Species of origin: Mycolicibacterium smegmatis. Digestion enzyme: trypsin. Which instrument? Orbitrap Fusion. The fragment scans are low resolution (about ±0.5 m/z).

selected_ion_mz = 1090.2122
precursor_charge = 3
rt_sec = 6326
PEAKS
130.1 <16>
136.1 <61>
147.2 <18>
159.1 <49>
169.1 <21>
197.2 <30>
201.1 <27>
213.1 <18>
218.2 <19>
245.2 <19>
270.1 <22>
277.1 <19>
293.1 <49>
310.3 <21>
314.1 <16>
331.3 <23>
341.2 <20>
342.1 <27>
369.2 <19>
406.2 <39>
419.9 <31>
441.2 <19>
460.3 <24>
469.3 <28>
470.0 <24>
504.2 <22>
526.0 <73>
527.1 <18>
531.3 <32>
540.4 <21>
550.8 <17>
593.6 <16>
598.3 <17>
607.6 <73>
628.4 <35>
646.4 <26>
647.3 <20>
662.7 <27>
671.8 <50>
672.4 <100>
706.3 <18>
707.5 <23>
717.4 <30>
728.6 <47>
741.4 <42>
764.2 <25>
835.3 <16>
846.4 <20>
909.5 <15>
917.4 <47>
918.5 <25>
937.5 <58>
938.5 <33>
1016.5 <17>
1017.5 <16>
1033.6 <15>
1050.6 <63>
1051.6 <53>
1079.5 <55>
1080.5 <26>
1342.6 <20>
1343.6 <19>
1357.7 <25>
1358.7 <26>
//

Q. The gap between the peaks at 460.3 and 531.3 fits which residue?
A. A difference of 71.0 is observed; it matches alanine (A), residue mass 71.0.

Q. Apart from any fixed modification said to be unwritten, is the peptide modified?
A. No, none.

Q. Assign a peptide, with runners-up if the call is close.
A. QRLDDLPVLYELAAEAGGPDEVAEADAELAK (firm, 99%)

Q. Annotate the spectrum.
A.
526.0 b9^2
607.6 b10^2
1050.6 b9
136.1 Imm-Y
937.5 b8
1051.6 b9 isotope
671.8 b11^2
728.6 b12^2
917.4 y9
741.4 b6
628.4 b5
938.5 b8 isotope
531.3 y5
419.9 b7^2
717.4 y7
469.3 b8^2
201.1 y2-NH3
646.4 y6
1358.7 y13 isotope
1357.7 y13
764.2 b13^2
918.5 y9 isotope
460.3 y4
331.3 y3
1342.6 b11
846.4 y8
218.2 y2
1343.6 b11 isotope
147.2 y1
1016.5 y10
130.1 y1-NH3
1033.6 b9-NH3

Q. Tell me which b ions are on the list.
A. b5, b6, b7, b8, b9, b10, b11, b12 and b13.